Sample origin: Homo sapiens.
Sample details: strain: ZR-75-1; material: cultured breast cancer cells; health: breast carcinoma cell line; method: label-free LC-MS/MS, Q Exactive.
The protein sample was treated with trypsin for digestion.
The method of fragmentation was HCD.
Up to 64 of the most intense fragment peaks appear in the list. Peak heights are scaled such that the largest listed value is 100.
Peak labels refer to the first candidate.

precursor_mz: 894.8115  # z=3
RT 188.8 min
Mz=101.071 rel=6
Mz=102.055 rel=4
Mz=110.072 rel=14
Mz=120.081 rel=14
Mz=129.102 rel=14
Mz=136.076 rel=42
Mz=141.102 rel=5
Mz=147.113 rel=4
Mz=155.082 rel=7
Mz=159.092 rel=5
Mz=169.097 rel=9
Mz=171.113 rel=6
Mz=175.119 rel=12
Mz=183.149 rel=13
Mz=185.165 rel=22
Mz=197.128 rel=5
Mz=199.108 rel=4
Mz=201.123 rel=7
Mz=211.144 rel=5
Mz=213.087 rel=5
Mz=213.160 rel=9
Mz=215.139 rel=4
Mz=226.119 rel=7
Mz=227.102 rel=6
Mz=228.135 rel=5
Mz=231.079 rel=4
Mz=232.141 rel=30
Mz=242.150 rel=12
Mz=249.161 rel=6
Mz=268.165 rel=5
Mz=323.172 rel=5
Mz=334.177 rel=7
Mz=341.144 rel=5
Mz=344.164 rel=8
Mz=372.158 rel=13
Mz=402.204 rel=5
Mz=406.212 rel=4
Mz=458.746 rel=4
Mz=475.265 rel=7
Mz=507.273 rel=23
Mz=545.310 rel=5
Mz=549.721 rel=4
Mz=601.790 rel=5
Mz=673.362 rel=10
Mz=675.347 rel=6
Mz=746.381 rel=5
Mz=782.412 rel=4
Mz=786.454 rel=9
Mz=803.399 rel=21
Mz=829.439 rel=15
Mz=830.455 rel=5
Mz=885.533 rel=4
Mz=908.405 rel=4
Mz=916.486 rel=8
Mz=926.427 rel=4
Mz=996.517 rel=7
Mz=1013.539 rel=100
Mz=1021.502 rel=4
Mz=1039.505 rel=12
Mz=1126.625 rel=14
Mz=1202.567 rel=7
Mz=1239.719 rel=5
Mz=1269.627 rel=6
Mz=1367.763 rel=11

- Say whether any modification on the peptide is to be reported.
  No, none.

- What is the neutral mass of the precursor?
  Taking the proton mass 1.00728 off the m/z and then multiplying by 3 gives 2681.413 Da.

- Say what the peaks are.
  175.12: y1 +R | 232.14: y2 +G | 475.27: y4 +KD | 675.35: y6 +AE | 746.38: y7 +A | 803.40: y8 +G | 402.20: y8^2 | 916.49: y9 +L | 458.75: y9^2 | 1013.54: y10 +P | 507.27: y10^2 | 1126.63: y11 +I | 1239.72: y12 +I | 1367.76: y14 +GA | 213.16: b2 +VL | 926.43: b10 | 1039.51: b11 +I | 1202.57: b12 +Y | 996.52: y10-17 | 908.41: b10-18 | 1021.50: b11-18 | 185.17: a2 | 155.08: GP internal | 171.11: LG internal | 183.15: IP-28 internal | 201.12: SI internal | 211.14: IP internal | 213.09: PD internal | 228.14: LGG internal | 242.15: IGA internal | 268.17: PLG internal | 334.18: YIG internal | 341.14: PDQ internal | 101.07: imm. Q | 102.06: imm. E | 136.08: imm. Y

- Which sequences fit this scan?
  VLGGDGPDQSIYIGAIIPLGAAEKDGR
Assignment confidence: almost certain

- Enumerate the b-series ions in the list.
  b2, b10, b11 and b12.

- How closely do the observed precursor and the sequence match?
  Since the calculated m/z is 894.8081, the error works out to +3.8 ppm.

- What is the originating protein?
  Membrane-associated guanylate kinase, WW and PDZ domain-containing protein 3 (MAGI3, Q5TCQ9), residues 740 to 766.

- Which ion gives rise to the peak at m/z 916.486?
  Assignment for m/z 916.486: y9, i.e. the last 9 residues (LGAAEKDGR), charge 1+.